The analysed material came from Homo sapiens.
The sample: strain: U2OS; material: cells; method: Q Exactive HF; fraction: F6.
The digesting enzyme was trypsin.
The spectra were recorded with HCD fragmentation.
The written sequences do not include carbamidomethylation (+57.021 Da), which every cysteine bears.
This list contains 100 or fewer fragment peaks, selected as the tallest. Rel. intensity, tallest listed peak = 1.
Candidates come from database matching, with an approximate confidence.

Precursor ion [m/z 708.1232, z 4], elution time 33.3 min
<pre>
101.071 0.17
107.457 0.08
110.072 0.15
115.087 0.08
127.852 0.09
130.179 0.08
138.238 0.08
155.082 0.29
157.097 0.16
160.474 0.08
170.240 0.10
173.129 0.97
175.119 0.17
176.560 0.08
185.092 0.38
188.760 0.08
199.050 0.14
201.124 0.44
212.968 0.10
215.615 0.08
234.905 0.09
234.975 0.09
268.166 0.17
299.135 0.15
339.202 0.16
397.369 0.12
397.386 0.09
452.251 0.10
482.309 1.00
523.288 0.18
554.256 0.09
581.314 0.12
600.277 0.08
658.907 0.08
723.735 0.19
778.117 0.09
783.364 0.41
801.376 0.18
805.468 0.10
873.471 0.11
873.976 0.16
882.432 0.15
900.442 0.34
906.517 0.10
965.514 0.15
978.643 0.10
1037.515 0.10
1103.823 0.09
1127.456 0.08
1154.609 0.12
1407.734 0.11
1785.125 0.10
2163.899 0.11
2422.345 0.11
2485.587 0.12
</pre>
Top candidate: TVQSPNSSVPSPGLAGPVTM[+15.9949]TSVHPPIR
Estimated confidence: 0.90
Not ruled out: none
Chemical formula: C122H201N35O40S | Share of listed intensity explained: 69% | Bonds covered: 10 of 27 | Species: Homo sapiens | Measured neutral mass: 2828.464 Da | Residues the ladder does not order: T1-V2, Q3-S8, P10-S11, P12-A15, G16-V18, T19-M20, S22-H24, P25-I27
Peak assignments: 482.309 y4, 173.129 a2, 201.124 b2, 783.364 b8-H2O, 185.092 internal SP, 900.442 b9, 155.082 internal PG, 801.376 b8, 523.288 internal PSPGLA, 175.119 y1, 101.071 Imm-Q, 268.166 internal PGL, 157.097 internal SP-CO, 873.976 y17 2+ M+1, 339.202 internal PGLA, 882.432 b9-H2O, 110.072 Imm-H, 299.135 internal SPN, 965.514 y19 2+, 1154.609 y10, 873.471 y17 2+, 1407.734 y13, 906.517 y8, 452.251 internal PSPGL, 805.468 y7